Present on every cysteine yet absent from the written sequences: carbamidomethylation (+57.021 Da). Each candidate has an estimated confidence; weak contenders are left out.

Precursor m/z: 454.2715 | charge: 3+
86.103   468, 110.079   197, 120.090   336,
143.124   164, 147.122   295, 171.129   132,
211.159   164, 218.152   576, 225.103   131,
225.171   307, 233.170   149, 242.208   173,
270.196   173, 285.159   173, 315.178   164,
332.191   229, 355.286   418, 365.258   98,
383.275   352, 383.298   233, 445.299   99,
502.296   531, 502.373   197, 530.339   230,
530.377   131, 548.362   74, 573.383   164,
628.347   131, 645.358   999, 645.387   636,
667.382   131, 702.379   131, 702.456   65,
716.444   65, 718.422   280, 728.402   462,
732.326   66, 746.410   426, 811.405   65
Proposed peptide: RLIFDTIGLNAK
Est. probability: 99%
Lower-ranked matches: none
Mods: none; Chemical formula: C62H105N17O17; Calculated mass: 1359.7874 Da; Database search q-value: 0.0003; Precursor neutral mass: 1359.793 Da
Fragment annotation:
* 218.152 = y2 +AK
* 332.191 = y3 +N
* 502.296 = y5 +GL
* 716.444 = y7 +TI
* 270.196 = b2 +RL
* 383.275 = b3 +I
* 530.339 = b4 +F
* 645.358 = b5 +D
* 746.410 = b6 +T
* 315.178 = y3-NH3
* 365.258 = b3-H2O
* 628.347 = b5-NH3
* 728.402 = b6-H2O
* 355.286 = a3
* 718.422 = a6
* 285.159 = int GLN

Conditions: Experimental condition: organism: Helicobacter pylori. enzyme=trypsin.